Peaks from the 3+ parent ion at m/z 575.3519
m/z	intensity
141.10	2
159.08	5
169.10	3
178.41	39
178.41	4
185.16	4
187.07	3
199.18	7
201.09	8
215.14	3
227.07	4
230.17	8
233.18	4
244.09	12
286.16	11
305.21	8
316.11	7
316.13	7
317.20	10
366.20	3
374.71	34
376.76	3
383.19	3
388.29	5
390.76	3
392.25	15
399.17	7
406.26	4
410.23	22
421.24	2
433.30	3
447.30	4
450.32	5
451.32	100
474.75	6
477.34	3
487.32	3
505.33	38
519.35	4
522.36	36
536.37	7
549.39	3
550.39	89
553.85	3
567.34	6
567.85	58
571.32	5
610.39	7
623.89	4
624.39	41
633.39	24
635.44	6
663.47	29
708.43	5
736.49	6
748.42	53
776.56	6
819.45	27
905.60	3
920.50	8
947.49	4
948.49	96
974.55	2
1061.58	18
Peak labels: 159.08 (DA-CO internal); 187.07 (DA internal); 201.09 (AE internal); 244.09 (QD internal); 305.21 (cleaved tag); 316.11 (DAE internal); 392.25 (b1); 451.32 (y1); 477.34 (a2); 487.32 (b2-H2O); 505.33 (b2); 550.39 (y2); 633.39 (b3); 663.47 (y3); 748.42 (b4); 776.56 (y4); 819.45 (b5); 905.60 (y5); 920.50 (a6); 948.49 (b6); 1061.58 (b7)
Interpretation: [TMTpro]-SIQDAELLVK[TMTpro]
Probability: 99%
Chemical formula: C65[13C]14H136N14[15N]4O23
Intensity explained: 58%
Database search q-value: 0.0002
Protein's organism: Homo sapiens

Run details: The sample under study is from Homo sapiens. Digestion protease: trypsin. Setup: Orbitrap Fusion Lumos, HCD.